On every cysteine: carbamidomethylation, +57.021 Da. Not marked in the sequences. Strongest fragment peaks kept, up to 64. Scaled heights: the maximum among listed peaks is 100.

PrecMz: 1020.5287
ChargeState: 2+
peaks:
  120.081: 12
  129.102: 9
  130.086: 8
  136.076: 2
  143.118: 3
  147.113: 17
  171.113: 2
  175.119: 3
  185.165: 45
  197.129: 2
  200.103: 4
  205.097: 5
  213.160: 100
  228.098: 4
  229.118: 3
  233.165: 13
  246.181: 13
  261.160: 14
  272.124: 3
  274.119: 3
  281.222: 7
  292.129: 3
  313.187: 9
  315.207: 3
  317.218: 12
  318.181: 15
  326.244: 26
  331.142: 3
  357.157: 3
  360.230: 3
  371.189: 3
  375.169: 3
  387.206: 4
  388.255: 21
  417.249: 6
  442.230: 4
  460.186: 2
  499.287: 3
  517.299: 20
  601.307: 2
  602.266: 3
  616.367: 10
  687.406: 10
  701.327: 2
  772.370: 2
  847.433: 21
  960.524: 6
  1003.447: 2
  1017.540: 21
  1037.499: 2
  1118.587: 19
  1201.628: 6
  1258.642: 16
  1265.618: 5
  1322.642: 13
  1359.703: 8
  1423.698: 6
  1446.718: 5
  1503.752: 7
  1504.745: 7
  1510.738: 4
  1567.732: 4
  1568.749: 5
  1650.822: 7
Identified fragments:
147.113,y1
246.181,y2
317.218,y3
388.255,y4
517.299,y5
616.367,y6
687.406,y7
847.433,y8
960.524,y9
1017.540,y10
1118.587,y11
1265.618,y12
1322.642,y13
1423.698,y14
1567.732,y16
213.160,b2
326.244,b3
129.102,y1-H2O
130.086,y1-NH3
499.287,y5-H2O
1201.628,y12-CH4SO
1258.642,y13-CH4SO
1359.703,y14-CH4SO
1446.718,y15-CH4SO
1503.752,y16-CH4SO
1650.822,y17-CH4SO
185.165,a2
143.118,int GL-CO
171.113,int GL
205.097,int FG
229.118,int VE
233.165,int IF-CO
261.160,int IF
272.124,int EAA
274.119,int FGS-H2O
292.129,int FGS
318.181,int IFG
331.142,int GLC
360.230,int VIF
371.189,int AVEA
417.249,int VIFG
460.186,int CAVE
120.081,imm F
1504.745,y16-CH4SO M+1
Likeliest peptide: IVIFGSTGM[+15.9949]TGLCAVEAAVK (99%)
Theoretical neutral mass: 2039.0431 Da
Precursor mass error: -0.1 ppm
Bonds covered: 17 of 19
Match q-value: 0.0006
Species: Spodoptera frugiperda
Neutral mass: 2039.043 Da

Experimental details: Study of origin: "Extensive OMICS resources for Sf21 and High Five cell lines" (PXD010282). Species listed for the study: Spodoptera frugiperda and Trichoplusia ni. The sample: strain: Sf21; material: cells; extract: tryptic peptides, high pH reversed-phase prefractionated; method: MaxQuant Andromeda peak list, HCD FTMS. Protein cleavage by trypsin. Fragment peaks have been charge-reduced to 1+ wherever their charge could be determined.